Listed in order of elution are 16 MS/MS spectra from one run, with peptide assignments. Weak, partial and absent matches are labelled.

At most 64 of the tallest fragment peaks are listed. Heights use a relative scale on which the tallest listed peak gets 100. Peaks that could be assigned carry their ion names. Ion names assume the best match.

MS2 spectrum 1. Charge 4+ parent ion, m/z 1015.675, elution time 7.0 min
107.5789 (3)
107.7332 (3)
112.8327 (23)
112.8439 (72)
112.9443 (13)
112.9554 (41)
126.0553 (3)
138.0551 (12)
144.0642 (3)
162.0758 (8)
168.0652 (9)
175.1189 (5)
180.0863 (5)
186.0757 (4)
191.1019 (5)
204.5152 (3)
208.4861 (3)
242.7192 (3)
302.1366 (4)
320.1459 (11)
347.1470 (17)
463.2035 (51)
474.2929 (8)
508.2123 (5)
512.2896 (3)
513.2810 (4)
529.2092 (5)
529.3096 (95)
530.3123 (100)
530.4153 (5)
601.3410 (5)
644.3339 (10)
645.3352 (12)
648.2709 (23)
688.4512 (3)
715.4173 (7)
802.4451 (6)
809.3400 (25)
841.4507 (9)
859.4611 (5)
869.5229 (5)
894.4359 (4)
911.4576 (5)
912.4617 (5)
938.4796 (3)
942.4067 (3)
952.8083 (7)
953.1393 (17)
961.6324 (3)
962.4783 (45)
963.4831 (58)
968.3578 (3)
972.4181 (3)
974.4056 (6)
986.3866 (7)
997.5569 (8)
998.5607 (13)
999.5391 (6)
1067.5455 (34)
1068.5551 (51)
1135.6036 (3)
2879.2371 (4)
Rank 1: none found

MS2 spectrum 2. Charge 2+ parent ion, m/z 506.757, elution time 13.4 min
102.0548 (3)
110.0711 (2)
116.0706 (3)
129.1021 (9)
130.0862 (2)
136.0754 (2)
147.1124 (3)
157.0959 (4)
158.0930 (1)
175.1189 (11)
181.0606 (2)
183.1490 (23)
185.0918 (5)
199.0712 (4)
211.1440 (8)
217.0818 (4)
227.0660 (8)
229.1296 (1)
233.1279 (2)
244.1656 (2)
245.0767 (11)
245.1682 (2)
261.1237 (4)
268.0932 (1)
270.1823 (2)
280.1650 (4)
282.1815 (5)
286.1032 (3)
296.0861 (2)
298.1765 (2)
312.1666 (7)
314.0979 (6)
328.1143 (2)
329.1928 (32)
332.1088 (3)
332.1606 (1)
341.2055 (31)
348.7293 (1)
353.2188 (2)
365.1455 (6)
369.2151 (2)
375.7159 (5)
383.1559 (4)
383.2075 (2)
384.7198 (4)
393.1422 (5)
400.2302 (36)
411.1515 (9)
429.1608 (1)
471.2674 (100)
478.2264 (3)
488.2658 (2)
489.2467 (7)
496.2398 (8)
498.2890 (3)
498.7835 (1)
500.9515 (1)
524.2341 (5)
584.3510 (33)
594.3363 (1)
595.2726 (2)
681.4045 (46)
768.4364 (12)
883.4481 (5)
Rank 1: unidentified

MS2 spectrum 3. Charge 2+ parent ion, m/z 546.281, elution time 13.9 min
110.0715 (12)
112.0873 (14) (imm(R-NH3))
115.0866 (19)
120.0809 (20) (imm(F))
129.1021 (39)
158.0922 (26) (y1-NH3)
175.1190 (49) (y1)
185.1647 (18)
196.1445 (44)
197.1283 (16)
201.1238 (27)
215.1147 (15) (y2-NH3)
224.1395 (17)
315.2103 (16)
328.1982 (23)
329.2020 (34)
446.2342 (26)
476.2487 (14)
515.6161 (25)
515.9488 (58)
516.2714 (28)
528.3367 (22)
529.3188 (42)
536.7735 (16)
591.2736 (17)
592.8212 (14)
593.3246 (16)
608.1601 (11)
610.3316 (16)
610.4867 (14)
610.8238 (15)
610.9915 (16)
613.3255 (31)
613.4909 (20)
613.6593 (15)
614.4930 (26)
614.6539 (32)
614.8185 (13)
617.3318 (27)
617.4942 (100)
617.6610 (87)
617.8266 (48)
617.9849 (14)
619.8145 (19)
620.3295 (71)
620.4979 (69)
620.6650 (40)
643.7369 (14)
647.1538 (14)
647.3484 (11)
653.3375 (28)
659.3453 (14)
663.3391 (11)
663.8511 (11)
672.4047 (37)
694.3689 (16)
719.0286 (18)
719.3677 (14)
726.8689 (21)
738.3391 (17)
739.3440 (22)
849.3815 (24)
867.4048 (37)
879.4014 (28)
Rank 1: RVDSSAPFGR
ID confidence: 35%
Other candidates: none

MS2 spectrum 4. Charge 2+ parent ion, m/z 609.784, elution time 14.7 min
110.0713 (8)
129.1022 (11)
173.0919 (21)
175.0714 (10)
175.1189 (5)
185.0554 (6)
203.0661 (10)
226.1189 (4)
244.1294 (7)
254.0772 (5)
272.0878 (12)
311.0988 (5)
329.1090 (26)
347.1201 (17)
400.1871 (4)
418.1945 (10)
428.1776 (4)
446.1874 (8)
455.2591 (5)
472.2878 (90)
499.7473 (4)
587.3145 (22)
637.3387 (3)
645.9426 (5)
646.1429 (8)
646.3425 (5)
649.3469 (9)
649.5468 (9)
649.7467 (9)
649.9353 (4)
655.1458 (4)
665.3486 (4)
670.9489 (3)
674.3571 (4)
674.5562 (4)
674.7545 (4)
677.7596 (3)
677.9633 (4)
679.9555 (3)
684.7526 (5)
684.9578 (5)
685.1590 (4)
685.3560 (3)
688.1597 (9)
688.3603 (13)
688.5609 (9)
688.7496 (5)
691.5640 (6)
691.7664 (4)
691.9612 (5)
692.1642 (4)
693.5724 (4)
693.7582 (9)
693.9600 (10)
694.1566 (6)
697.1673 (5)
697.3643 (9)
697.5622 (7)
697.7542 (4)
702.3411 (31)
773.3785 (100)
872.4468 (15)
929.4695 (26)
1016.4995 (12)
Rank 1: no reliable match

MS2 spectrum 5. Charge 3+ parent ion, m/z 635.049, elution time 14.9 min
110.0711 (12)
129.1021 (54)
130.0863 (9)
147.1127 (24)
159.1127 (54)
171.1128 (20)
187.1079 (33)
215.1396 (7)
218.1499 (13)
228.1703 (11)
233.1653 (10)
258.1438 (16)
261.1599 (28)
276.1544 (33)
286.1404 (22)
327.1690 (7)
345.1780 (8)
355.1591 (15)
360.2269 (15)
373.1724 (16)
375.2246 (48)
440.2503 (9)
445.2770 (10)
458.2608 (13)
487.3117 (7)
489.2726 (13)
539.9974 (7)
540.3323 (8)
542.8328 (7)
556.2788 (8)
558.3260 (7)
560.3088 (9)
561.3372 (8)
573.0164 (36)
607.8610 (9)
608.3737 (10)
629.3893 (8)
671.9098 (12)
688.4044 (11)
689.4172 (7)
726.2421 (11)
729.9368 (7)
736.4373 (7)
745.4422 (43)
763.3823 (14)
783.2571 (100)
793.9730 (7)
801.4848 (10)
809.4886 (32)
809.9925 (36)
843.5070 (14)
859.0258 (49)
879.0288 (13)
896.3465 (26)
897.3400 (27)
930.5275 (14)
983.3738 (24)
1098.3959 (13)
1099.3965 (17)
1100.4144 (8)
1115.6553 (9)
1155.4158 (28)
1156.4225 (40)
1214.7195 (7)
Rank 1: unassigned

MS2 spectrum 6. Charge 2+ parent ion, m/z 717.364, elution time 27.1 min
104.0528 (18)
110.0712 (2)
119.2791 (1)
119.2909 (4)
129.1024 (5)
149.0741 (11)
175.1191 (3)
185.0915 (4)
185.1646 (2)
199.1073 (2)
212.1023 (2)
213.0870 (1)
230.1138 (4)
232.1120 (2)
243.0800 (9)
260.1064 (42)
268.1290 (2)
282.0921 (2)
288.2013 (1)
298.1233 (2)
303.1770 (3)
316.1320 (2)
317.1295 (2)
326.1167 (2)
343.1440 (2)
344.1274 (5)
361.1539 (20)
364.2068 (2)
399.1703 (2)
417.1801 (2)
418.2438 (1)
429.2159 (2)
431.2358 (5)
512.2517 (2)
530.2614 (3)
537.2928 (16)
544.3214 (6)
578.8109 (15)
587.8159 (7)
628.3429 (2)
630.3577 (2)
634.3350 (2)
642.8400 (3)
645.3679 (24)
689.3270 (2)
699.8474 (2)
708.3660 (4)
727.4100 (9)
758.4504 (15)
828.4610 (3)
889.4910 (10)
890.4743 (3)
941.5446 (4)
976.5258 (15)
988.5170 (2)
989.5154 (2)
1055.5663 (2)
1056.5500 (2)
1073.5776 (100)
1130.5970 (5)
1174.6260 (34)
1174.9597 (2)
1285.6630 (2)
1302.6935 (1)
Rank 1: not identified

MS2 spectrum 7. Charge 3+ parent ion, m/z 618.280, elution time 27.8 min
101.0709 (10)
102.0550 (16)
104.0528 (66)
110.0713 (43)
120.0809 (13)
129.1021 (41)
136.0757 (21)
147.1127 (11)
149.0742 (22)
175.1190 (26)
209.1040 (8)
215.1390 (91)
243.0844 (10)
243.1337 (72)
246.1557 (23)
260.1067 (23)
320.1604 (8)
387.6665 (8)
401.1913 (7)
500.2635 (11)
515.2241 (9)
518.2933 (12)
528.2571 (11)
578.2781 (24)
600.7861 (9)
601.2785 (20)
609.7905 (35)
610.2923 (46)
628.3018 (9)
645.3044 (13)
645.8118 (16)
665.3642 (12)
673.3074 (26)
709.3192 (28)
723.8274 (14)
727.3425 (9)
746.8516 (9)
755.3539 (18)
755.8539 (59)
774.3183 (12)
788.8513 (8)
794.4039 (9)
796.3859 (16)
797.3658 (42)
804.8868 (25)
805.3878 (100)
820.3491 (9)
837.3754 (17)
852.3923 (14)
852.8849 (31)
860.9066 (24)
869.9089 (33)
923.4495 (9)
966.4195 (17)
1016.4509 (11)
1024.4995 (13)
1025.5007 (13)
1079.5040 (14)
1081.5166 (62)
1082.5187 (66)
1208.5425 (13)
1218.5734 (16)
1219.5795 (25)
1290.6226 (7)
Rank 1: unknown
Some peaks fit a peptide that may have been co-isolated: LEVGYAHGTEEFTLER [z=3] - y1 = 175.1190; b2 = 243.1337; y4 = 518.2933; y5 = 665.3642; y6 = 794.4039; y7 = 923.4495; y8 = 1024.4995; y9 = 1081.5166; y10 = 1218.5734

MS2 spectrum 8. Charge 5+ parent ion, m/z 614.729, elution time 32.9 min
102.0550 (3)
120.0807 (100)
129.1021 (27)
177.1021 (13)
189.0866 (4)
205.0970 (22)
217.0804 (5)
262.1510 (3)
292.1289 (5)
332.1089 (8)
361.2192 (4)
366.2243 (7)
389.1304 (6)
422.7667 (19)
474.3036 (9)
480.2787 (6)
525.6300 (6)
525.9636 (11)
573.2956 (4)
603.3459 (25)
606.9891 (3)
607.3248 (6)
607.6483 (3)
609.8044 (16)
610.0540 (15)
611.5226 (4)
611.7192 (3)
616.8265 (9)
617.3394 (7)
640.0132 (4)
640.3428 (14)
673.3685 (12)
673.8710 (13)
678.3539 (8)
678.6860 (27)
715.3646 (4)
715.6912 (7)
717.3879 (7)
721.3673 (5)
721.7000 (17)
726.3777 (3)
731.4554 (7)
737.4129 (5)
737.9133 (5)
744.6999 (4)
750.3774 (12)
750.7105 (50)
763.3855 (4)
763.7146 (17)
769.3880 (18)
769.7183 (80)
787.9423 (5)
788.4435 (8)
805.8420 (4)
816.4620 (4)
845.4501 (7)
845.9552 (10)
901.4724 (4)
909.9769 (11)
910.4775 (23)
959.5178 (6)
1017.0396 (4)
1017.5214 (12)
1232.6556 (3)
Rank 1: no confident match
Some peaks fit a peptide that may have been co-isolated: FGSEDVEDTKLSADDLKELVSR [z=4] - b2 = 205.0970; y2 = 262.1510; b3 = 292.1289; y3 = 361.2192; y4 = 474.3036; y5 = 603.3459; y11 = 1232.6556

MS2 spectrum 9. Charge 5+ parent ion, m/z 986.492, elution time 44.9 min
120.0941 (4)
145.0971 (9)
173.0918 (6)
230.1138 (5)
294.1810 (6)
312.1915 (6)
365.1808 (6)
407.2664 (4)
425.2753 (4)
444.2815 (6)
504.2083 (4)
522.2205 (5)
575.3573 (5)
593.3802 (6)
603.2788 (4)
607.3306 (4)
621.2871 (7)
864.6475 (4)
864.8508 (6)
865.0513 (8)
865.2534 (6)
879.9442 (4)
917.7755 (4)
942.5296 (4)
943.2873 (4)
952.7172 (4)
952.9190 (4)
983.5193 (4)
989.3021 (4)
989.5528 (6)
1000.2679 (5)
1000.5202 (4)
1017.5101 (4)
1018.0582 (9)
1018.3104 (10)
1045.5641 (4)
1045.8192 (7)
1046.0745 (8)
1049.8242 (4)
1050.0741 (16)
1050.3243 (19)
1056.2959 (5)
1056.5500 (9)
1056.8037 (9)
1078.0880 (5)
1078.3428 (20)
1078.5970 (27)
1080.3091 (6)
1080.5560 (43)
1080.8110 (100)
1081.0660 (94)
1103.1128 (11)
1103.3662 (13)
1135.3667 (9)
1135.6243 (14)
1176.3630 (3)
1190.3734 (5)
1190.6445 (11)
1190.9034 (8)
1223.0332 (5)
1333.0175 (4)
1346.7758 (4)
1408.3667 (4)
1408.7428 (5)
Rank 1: unknown

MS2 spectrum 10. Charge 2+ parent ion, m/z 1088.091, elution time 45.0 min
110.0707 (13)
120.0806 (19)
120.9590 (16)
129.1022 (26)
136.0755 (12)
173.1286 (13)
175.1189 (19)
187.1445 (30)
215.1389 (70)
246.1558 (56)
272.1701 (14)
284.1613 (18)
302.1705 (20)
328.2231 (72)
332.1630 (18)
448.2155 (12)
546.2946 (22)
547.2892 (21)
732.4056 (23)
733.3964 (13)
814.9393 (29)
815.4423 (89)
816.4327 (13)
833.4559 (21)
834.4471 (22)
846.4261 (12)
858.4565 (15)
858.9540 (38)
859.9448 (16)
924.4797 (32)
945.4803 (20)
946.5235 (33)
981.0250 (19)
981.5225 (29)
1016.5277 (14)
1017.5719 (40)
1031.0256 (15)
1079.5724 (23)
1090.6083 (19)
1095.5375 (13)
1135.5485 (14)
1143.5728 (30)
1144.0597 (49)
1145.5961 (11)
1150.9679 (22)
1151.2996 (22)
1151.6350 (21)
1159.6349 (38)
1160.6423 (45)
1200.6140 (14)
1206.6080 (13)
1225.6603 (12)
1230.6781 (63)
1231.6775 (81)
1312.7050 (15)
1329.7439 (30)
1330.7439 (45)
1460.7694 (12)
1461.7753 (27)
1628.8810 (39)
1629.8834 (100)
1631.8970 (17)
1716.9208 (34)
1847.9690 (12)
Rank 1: no confident match
Some peaks fit a peptide that may have been co-isolated: TLLMSPAMVAAAALTGKVSDAR [z=2] - y1 = 175.1189; b2 = 215.1389; y2 = 246.1558; b3 = 328.2231; y4 = 448.2155; b5 = 546.2946; y10 = 1017.5719; y13 = 1230.6781; y14 = 1329.7439; y17 = 1628.8810

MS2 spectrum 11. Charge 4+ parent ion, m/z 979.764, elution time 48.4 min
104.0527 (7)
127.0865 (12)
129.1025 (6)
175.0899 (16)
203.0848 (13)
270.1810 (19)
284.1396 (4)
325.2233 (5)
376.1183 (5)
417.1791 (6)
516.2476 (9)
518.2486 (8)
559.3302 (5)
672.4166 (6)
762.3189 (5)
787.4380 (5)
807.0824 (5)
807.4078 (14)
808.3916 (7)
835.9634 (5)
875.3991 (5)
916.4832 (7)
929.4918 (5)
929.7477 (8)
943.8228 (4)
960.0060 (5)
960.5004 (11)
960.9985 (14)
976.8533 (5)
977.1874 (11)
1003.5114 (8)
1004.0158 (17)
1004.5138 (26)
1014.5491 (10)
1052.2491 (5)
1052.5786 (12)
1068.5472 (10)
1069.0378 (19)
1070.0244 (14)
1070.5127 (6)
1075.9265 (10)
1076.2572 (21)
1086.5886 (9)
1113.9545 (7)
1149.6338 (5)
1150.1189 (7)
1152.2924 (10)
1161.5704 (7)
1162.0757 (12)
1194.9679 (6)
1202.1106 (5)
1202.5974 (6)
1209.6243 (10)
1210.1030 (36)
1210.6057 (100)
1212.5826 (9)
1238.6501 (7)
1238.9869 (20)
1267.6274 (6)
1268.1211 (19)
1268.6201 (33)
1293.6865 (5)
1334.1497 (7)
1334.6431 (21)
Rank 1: unassigned

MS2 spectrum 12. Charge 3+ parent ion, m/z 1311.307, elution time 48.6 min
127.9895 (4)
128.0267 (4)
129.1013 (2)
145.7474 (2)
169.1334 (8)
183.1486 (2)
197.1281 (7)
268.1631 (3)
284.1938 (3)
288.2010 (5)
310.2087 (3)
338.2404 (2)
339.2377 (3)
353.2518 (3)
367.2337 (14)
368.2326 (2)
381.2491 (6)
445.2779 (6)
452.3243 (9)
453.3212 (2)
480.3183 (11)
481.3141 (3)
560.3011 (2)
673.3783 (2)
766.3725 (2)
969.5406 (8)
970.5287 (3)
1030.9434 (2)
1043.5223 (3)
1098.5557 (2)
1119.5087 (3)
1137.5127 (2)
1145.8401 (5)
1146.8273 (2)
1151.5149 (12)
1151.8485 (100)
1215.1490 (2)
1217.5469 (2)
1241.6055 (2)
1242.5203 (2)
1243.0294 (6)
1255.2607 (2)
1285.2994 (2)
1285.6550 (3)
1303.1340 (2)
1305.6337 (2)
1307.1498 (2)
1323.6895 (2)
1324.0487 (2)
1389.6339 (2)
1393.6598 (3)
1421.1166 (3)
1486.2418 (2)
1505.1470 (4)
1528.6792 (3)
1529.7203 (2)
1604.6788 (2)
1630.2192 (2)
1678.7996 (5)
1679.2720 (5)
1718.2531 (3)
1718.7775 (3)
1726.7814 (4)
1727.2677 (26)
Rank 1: no confident match

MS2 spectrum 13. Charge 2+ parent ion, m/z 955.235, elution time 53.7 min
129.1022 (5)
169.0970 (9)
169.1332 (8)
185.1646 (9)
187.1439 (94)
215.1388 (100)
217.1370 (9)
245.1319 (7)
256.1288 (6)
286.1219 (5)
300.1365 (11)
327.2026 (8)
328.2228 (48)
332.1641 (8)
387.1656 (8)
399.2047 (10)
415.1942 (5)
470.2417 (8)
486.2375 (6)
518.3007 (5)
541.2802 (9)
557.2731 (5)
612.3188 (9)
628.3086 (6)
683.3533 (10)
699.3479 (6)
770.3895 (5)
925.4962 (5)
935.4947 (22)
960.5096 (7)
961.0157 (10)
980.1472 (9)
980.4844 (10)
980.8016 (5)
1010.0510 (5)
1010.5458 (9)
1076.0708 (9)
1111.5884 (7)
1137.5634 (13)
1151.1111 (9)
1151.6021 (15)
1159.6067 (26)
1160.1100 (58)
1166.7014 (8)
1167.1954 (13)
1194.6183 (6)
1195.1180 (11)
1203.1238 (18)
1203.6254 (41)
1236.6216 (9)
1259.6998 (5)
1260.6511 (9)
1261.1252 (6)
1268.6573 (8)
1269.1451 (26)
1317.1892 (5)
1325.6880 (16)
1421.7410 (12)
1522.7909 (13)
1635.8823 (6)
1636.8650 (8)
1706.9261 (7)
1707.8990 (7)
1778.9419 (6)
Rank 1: not identified
Some peaks fit a peptide that may have been co-isolated: TLLMSPAMVAAAALTGKVSDAREVFSLN [z=3] - b2 = 215.1388; b3 = 328.2228; y8 = 935.4947; y11 = 1236.6216; y13 = 1421.7410; y14 = 1522.7909

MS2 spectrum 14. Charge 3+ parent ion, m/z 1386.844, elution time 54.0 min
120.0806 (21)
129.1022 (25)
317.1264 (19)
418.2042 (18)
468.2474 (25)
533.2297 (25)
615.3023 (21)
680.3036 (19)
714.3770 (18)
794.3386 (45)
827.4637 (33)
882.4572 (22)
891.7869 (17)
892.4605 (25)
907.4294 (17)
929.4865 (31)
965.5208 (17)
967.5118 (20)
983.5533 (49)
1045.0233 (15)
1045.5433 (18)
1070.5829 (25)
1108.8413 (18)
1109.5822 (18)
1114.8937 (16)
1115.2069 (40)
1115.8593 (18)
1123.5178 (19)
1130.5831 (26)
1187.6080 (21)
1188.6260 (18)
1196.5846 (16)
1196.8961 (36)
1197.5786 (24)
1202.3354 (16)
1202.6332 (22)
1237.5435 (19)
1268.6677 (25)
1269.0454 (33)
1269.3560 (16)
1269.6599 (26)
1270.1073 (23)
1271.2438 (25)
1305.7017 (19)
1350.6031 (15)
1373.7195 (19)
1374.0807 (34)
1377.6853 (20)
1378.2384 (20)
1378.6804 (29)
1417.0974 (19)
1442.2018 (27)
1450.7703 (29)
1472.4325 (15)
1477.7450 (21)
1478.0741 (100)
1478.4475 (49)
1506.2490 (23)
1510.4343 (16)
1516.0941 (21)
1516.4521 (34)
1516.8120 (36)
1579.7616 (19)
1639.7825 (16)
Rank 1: no peptide assigned

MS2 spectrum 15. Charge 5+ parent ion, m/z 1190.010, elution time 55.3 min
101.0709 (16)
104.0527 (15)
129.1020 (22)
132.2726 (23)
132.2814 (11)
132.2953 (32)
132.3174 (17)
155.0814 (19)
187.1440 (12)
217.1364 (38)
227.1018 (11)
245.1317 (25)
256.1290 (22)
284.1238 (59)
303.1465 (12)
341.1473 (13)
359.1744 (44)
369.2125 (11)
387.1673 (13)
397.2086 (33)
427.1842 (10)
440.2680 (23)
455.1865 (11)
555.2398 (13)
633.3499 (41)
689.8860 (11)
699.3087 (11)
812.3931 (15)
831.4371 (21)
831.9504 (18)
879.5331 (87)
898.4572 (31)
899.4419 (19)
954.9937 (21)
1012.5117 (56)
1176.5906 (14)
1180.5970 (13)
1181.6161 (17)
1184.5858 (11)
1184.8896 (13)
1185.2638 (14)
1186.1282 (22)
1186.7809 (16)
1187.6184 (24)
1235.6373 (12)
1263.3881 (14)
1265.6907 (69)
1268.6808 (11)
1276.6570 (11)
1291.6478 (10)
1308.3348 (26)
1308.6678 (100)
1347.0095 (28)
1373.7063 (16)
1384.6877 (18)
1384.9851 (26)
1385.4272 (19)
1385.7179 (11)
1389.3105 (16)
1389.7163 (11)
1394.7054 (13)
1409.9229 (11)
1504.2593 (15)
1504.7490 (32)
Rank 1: unassigned

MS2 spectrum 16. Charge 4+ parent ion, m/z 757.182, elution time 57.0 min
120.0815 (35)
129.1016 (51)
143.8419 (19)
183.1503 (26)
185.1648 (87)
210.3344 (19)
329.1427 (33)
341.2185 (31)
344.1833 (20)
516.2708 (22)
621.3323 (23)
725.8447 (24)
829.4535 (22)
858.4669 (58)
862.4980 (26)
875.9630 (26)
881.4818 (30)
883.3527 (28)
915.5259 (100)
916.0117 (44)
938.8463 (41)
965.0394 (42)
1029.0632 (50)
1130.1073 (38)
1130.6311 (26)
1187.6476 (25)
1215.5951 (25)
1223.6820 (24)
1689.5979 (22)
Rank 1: none found

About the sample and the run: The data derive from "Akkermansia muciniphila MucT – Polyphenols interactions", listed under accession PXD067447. Sample organism: Akkermansia muciniphila ATCC BAA-835. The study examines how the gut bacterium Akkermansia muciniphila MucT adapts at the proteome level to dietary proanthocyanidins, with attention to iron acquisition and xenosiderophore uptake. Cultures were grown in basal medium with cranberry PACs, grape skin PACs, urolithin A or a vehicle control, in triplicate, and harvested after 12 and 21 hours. Sample details: strain: MucT (ATCC BAA-835); material: cells; medium: basal medium; treatment: vehicle control; time: 12 h. Proteolysis: trypsin. Instrument and fragmentation method: Orbitrap Exploris 480, HCD.